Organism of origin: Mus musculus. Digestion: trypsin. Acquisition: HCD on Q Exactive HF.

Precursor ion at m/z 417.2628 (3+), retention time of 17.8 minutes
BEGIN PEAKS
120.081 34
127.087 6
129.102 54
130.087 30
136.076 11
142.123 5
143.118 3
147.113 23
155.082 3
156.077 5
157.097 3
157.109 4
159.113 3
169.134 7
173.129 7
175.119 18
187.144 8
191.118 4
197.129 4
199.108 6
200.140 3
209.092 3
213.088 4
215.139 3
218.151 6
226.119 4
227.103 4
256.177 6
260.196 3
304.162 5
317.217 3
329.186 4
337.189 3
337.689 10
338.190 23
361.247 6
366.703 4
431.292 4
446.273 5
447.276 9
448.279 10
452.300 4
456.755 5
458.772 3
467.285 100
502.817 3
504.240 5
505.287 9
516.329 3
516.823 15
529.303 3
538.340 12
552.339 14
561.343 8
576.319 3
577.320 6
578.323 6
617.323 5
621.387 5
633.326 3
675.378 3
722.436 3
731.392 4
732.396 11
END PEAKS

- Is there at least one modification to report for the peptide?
  None.

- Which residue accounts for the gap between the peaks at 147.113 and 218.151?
  With a residue mass of 71.037, alanine (A) matches the gap of 71.038.

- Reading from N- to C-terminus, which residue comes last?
  It is lysine (K).

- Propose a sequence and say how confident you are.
  1) RVPVIRPDVAK (99%)

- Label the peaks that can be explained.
  y1 +K = 147.113, y2 +A = 218.151, y3 +V = 317.217, y3^2 = 159.113, y5 +PD = 529.303, b2 +RV = 256.177, b4 +PV = 452.300, b6^2 +IR = 361.247, b8^2 +PD = 467.285, b9^2 +V = 516.823, b10^2 +A = 552.339, y1-H2O = 129.102, y1-NH3 = 130.087, y2-H2O = 200.140, y10-H2O^2 = 538.340, b2-NH3^2 = 120.081, b8-NH3^2 = 458.772, VP-CO internal = 169.134, VP internal = 197.129, PD internal = 213.088

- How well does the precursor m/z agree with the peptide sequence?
  The mass error is -0.1 ppm, as the calculated m/z is 417.2628.

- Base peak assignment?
  You are looking at b8^2 at m/z 467.285, which corresponds to the first 8 residues (RVPVIRPD), charge 2+.